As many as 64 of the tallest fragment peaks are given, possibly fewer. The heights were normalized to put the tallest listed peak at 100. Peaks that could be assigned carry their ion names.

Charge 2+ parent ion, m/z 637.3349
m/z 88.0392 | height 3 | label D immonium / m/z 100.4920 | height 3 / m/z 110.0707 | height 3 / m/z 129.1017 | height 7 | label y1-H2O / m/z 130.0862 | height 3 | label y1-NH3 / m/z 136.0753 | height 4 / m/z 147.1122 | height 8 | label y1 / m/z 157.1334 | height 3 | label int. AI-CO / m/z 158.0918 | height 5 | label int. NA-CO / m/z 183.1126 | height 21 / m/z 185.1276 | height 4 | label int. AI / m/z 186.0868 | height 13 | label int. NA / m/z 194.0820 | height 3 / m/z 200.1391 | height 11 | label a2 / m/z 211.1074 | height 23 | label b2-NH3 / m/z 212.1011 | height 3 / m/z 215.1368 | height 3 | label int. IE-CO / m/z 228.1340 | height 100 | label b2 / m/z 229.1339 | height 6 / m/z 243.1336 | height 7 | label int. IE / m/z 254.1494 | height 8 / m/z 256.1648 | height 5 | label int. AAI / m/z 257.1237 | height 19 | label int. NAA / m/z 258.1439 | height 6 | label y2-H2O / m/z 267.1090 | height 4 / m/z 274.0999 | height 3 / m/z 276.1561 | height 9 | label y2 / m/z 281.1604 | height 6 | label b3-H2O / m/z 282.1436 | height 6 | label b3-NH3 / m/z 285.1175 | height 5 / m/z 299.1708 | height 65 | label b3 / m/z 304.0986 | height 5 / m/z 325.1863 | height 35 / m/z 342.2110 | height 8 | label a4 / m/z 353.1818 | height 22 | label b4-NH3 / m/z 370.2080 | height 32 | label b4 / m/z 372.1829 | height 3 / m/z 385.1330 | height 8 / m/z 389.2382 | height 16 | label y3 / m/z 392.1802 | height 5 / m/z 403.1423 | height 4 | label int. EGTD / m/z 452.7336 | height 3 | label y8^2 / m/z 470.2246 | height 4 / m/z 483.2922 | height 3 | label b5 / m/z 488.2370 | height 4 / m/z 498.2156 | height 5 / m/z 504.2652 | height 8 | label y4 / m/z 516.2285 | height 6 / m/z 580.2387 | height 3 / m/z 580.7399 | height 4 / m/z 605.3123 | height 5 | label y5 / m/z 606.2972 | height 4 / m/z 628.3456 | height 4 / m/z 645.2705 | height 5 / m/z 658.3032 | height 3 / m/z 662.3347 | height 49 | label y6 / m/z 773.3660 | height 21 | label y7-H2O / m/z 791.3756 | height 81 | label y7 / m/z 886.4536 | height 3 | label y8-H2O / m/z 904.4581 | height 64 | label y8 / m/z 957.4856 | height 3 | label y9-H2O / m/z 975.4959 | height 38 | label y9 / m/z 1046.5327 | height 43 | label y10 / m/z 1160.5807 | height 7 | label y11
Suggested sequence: LNAAIEGTDLEK [high]
Modified residues: none; Elemental formula: C54H92N14O21; Theoretical neutral mass: 1272.6561 Da; Precursor error: -0.7 ppm

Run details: This one is from Maribacter sp. MAR_2009_72. Sample details: strain: MAR_2009_72 (DSM 29384); material: cells; medium: HaHa_100V with 0.3 g/L casamino acids; treatment: galactose; dose: 2 g/L; time: harvest at OD600 0.25. The digest was prepared with trypsin. Mass spectrometer: Q Exactive HF. Fragmentation method: HCD.